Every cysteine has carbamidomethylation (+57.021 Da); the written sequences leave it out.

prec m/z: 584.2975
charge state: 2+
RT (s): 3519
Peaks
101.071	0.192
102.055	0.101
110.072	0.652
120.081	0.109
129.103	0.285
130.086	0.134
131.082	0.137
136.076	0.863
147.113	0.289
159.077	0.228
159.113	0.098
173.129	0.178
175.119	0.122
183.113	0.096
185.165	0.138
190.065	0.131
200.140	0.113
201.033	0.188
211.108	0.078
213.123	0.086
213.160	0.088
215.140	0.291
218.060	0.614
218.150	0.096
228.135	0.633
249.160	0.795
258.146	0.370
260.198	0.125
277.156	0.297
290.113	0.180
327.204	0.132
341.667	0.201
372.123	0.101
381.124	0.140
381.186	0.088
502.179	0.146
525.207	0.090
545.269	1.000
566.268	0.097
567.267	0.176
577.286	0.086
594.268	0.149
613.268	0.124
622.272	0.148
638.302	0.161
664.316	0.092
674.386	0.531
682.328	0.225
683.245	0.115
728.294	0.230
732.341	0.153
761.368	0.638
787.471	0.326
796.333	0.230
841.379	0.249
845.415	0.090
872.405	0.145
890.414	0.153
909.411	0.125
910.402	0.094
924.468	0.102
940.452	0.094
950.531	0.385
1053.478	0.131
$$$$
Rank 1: GCYISNAALAK - very strong, 99%
PTMs: only the fixed ones; Formula: C50H82N14O16S; Precursor mass error: +4.3 ppm; Bond coverage: 5 of 10; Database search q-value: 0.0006; Measured neutral mass: 1166.580 Da
Interpreted peaks:
ion	m/z
immonium Y	136.076
b2	218.060
y7	674.386
y9	950.531
y8	787.471
y1	147.113
y1-H2O	129.103
b3	381.124
y1-NH3	130.086
int AALA	327.204
a2	190.065
y2-H2O	200.140
y2	218.150

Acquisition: enzyme=trypsin. The data were collected using HCD fragmentation.